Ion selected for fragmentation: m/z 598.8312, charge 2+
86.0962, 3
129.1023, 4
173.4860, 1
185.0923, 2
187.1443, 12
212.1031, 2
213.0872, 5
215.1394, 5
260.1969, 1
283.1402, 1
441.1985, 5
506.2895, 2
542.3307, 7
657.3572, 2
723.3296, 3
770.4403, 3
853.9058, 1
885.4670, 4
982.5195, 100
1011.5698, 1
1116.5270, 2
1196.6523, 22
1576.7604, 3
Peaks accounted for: imm L/I 86.0962; int. PD-CO 185.0923; a2 187.1443; int. PN 212.1031; int. PD 213.0872; b2 215.1394; y2 260.1969; int. PNA 283.1402; int. PDID 441.1985; y5 542.3307; y6 657.3572; y7 770.4403; y8 885.4670; y9 982.5195; precursor 1196.6523
Sequences that fit: {"TIPDIDPNAKL": "99%"}
Formula: C53H89N13O18 | Monoisotopic mass: 1195.6449 Da | Precursor neutral mass: 1195.648 Da | Order not shown by the fragments: T1-I2, P7-A9, K10-L11

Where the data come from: The sample originates from Homo sapiens. Enzyme field: none; sample not digested. Mass spectrometer: Orbitrap Fusion.